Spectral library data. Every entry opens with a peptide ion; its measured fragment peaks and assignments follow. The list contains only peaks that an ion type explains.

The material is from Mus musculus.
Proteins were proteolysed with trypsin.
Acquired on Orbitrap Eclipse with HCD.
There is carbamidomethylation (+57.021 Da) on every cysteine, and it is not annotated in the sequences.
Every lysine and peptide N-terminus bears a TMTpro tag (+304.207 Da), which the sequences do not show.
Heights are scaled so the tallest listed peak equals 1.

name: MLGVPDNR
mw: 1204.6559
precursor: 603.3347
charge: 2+
mz: [175.119,213.087,272.135,289.162,305.214,408.260,436.255,484.215,501.241,549.339,606.360,677.434,705.429,770.415,917.507]
height: [0.191,0.080,0.260,1.000,0.142,0.051,0.177,0.154,0.122,0.060,0.232,0.098,0.156,0.045,0.088]
annotation: ["y(1)","int PD","y(2)-NH3","y(2)","intact tag","a(1)","b(1)","y(4)-NH3","y(4)","b(2)","b(3)","a(4)","b(4)","y(7)","b(6)"]
How sure: 99%

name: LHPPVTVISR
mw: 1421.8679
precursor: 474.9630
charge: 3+
mz: [110.071,169.133,175.119,197.128,201.123,245.124,278.182,298.176,305.214,375.234,377.234,386.239,390.303,397.244,418.298,434.766,527.362,555.357,575.351,674.419,753.461,771.472,868.524]
height: [0.406,0.191,0.145,0.094,0.049,0.051,0.094,0.079,0.281,0.056,0.049,0.154,0.340,0.066,1.000,0.334,0.271,0.540,0.470,0.276,0.049,0.827,0.254]
annotation: ["imm. H","int PV-CO","y(1)","int PV","int VT","y(2)-NH3","b(2)(2+)","int PVT","intact tag","y(3)","y(7)-H2O(2+)","y(7)(2+)","a(1)","int PVTV","b(1)","y(8)(2+)","a(2)","b(2)","y(5)","y(6)","y(7)-H2O","y(7)","y(8)"]
How sure: 99%

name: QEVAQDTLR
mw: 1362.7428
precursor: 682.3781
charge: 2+
mz: [158.092,175.119,271.176,288.203,305.214,315.129,389.250,405.278,433.272,487.251,504.277,562.314,661.383,703.372,732.419,802.439,931.481,975.504]
height: [0.148,0.816,0.125,0.157,0.313,0.090,1.000,0.091,0.182,0.083,0.090,0.382,0.280,0.102,0.211,0.243,0.146,0.148]
annotation: ["y(1)-NH3","y(1)","y(2)-NH3","y(2)","intact tag","int AQD","y(3)","a(1)","b(1)","y(4)-NH3","y(4)","b(2)","b(3)","y(6)","b(4)","y(7)","y(8)","b(6)"]
How sure: 99%